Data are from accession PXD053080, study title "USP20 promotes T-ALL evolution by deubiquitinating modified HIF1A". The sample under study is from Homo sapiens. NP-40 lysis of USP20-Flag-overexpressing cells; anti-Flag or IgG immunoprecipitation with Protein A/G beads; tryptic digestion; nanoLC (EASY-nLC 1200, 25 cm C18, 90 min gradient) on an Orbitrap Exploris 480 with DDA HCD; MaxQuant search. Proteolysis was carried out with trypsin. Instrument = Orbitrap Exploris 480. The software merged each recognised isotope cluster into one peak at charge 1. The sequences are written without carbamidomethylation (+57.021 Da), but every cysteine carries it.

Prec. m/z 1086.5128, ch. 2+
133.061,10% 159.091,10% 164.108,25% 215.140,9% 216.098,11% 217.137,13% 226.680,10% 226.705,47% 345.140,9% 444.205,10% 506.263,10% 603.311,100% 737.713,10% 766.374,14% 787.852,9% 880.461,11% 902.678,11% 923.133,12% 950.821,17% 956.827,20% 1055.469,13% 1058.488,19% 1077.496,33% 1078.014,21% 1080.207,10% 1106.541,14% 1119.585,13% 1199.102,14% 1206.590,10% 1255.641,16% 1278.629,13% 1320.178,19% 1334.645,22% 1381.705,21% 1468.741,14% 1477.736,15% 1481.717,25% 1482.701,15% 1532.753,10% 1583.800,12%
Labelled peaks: 506.263: y4, 603.311: y5 +P, 766.374: y6 +Y, 1058.488: y8 +EY, 1381.705: y11 +PII, 1468.741: y12 +S, 217.137: a2, 1078.014: precursor-NH3^2, 345.140: internal TNE
ID: LMTNEDSPIIEYYPPDFK [90%]
Modifications: none
Elemental formula: C100H146N20O32S
Theoretical neutral mass: 2171.0133 Da
Mass error: -1.0 ppm
Intensity explained: 32%
Cleavages seen: 6 of 17
Taxon: Homo sapiens
Cleavage: one end was not made by the enzyme